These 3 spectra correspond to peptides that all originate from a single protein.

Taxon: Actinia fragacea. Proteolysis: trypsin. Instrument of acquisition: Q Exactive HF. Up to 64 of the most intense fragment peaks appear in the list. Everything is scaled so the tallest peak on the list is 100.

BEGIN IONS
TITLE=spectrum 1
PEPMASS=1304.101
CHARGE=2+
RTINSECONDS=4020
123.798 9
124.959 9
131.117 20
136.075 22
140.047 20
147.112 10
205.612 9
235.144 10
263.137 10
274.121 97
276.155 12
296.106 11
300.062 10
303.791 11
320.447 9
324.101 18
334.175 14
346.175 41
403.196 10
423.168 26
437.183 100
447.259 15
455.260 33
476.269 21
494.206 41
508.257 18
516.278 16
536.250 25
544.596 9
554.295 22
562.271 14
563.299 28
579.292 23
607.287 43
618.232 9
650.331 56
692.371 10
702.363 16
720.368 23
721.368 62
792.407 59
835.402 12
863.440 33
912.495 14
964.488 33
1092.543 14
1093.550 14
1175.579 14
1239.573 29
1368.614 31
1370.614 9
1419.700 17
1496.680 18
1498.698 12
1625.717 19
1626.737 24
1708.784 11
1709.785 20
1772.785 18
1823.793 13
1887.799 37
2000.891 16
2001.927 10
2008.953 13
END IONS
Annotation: 147.112: y1+, 276.155: y2+, 476.269: y4+, 563.299: y5+, 650.331: y6+, 721.368: y7+, 792.407: y8+, 863.440: y9+, 964.488: y10+, 1092.543: y11+, 1496.680: y14+, 1625.717: y15+, 1772.785: y16+, 1887.799: y17+, 2000.891: y18+, 274.121: b2+, 437.183: b3+, 536.250: b4+, 607.287: b5+, 720.368: b6+, 835.402: b7+, 1239.573: b10+, 1368.614: b11+, 1175.579: y12-CH4SO+, 1708.784: y16-CH4SO+, 702.363: b6-H2O+, 508.257: a4+, 579.292: a5+, 692.371: a6+, 235.144: YV-CO internal, 263.137: YV internal, 296.106: C(cam)Y-CO internal, 324.101: C(cam)Y internal, 334.175: YVA internal, 423.168: C(cam)YV internal, 447.259: YVAL internal, 494.206: C(cam)YVA internal, 136.075: immonium Y, 1093.550: y11+ iso1, 1709.785: y16-CH4SO+ iso1
Potential peptides: {"LC(cam)YVALDFEQEM(ox)QTAAASSSLEK": "99%"}

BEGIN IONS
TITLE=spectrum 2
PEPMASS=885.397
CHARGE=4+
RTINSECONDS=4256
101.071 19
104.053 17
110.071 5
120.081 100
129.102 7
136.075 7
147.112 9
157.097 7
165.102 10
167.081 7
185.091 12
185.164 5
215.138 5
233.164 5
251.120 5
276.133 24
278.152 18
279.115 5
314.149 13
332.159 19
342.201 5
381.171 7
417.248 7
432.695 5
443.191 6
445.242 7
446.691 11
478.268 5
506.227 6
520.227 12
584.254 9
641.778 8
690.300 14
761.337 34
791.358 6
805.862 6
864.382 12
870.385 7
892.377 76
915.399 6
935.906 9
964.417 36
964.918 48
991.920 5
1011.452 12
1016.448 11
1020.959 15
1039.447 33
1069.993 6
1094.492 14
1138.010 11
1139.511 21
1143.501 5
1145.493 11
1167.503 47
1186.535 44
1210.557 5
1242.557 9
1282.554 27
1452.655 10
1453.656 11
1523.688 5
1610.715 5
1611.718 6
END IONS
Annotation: 147.112: y1+, 278.152: y2+, 478.268: y4+, 915.399: y7+, 1016.448: y8+, 1145.493: y9+, 1282.554: y10+, 641.778: y10++, 1452.655: y12+, 1523.688: y13+, 1610.715: y14+, 805.862: y14++, 870.385: y15++, 935.906: y16++, 964.417: y17++, 1020.959: y18++, 1094.492: y19++, 1138.010: y20++, 1186.535: y21++, 791.358: y21+++, 690.300: b5+, 761.337: b6+, 381.171: b6++, 892.377: b7+, 446.691: b7++, 1039.447: b8+, 520.227: b8++, 1167.503: b9+, 584.254: b9++, 964.918: b16++, 129.102: y1-H2O+, 864.382: a7+, 1011.452: a8+, 1139.511: a9+, 157.097: PS-CO internal, 167.081: PS-H2O internal, 185.091: PS internal, 251.120: MF-CO internal, 276.133: FQ internal, 279.115: MF internal, 314.149: PSF-H2O internal, 332.159: PSF internal, 445.242: PSFL internal, 101.071: immonium Q, 104.053: immonium M, 110.071: immonium H, 120.081: immonium F, 136.075: immonium Y, 1453.656: y12+ iso1, 1611.718: y14+ iso1
Potential peptides: {"FRC(cam)PEAMFQPSFLGMESAGIHETC(cam)YNSIMK": "99%"}

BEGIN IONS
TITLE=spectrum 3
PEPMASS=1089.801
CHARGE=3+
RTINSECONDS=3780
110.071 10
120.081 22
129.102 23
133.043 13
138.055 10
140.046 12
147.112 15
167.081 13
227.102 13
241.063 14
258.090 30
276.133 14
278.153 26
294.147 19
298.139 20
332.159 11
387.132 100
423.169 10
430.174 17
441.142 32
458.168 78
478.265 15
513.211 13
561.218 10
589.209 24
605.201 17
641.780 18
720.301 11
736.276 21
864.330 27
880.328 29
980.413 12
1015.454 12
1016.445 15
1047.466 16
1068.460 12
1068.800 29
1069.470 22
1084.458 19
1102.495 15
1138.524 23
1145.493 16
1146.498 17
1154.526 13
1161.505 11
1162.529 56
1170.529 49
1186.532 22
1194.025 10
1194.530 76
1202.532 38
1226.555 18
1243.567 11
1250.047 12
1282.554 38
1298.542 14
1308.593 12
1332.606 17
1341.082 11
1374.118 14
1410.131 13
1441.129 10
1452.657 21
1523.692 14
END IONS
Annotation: 147.112: y1+, 278.153: y2+, 478.265: y4+, 1016.445: y8+, 1145.493: y9+, 1282.554: y10+, 641.780: y10++, 1452.657: y12+, 1523.692: y13+, 1102.495: y19++, 1194.530: y21++, 1441.129: y25++, 258.090: b2+, 387.132: b3+, 458.168: b4+, 605.201: b5+, 880.328: b7+, 129.102: y1-H2O+, 1162.529: y21-CH4SO++, 1250.047: y22-NH3++, 133.043: a1+, 430.174: a4+, 1068.460: parent-CH4SO+++, 227.102: PE internal, 276.133: FQ internal, 298.139: PEA internal, 332.159: PSF internal, 423.169: M(ox)FQ internal, 720.301: PEAM(ox)FQ internal, 110.071: immonium H, 120.081: immonium F, 1068.800: parent-CH4SO+++ iso1, 1146.498: y9+ iso1
Potential peptides: {"C(cam)PEAM(ox)FQPSFLGM(ox)ESAGIHETC(cam)YNSIMK": "95%"}

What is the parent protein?
Actin, cytoplasmic-like (LOC116301916, A0A6P8IJM9, Actinia tenebrosa).

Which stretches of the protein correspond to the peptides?
LCYVALDFEQEMQTAAASSSLEK (217-239), FRCPEAMFQPSFLGMESAGIHETCYNSIMK (256-285), CPEAMFQPSFLGMESAGIHETCYNSIMK (258-285).

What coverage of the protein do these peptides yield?
covered=53; length=376 residues; coverage=14%